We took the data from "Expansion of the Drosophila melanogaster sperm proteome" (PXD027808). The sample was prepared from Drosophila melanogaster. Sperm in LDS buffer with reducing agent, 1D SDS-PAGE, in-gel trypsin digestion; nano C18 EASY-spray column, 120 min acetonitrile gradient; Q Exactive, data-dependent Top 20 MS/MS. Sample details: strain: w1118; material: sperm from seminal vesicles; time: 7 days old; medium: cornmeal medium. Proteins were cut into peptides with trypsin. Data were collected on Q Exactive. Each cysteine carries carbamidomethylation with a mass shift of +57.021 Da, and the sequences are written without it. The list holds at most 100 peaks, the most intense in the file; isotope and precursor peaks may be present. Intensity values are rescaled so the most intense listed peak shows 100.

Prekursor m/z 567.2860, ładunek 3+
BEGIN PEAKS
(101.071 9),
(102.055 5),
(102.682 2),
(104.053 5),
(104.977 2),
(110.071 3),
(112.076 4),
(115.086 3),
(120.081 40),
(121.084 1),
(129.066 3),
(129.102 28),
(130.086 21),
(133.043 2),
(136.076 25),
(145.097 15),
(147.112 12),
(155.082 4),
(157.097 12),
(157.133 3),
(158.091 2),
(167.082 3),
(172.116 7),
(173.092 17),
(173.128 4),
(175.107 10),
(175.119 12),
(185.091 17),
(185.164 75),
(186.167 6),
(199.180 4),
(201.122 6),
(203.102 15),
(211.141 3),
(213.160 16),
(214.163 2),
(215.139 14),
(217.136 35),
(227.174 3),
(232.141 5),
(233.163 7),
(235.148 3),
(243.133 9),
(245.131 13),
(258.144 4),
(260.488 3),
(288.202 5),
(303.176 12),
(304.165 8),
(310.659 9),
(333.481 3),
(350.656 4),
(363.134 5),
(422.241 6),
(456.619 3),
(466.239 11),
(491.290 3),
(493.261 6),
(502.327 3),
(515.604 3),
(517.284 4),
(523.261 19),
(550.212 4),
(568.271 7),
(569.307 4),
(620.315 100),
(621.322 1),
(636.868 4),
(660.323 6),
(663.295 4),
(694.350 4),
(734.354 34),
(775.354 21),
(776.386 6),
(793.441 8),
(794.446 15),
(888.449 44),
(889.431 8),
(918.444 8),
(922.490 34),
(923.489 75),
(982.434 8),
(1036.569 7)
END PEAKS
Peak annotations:
  175.119 y1+
  232.141 y2+
  303.176 y3+
  466.239 y4+
  523.261 y5+
  620.315 y6+
  310.659 y6++
  734.354 y7+
  982.434 y9+
  203.102 b2+
  158.091 y1-NH3+
  918.444 y9-CH4SO+
  185.091 b2-H2O+
  175.107 a2+
  258.144 int. TVG
  304.165 int. GVF
  363.134 int. TM(ox)N
  104.053 immonium M
  120.081 immonium F
  136.076 immonium Y
  121.084 immonium F 13C
  621.322 y6+ 13C
Best match: TTVGVFITM(ox)NPGYAGR - 0.99
Chemical formula: C75H118N20O23S | Calculated monoisotopic mass: 1698.8399 Da | Intensity explained: 35% | Bond coverage: 9 of 15